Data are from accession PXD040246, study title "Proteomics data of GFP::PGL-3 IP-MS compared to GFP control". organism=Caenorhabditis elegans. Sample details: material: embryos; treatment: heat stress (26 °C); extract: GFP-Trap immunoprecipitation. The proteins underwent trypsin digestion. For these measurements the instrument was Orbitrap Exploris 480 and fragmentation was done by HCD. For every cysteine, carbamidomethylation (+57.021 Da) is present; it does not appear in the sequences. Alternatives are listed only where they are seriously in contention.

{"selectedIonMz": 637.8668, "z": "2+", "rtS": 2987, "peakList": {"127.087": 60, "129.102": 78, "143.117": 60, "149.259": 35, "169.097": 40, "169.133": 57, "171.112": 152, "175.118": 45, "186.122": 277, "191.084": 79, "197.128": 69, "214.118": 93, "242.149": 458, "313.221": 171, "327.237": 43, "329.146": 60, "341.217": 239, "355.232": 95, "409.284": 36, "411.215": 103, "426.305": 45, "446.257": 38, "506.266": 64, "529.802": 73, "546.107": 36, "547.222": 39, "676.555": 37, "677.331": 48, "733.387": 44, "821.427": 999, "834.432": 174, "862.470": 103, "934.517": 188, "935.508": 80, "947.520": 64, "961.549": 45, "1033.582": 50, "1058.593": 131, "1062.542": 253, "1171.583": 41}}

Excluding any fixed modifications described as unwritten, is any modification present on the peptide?
Negative.

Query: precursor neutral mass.
Taking the proton mass 1.00728 off the m/z and then multiplying by 2 gives 1273.719 Da.

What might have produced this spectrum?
{"VAAVIPAFPYAR": "99%"}

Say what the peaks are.
y1 (175.118), y4 (506.266), y7 (821.427), y7++ (411.215), y8 (934.517), y9 (1033.582), b2 (171.112), b3 (242.149), b4 (341.217), a2 (143.117), a4 (313.221), int PA (169.097), int AAVI (355.232)

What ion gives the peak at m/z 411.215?
The ion y7++ accounts for m/z 411.215: the last 7 residues (PAFPYAR), charge 2+.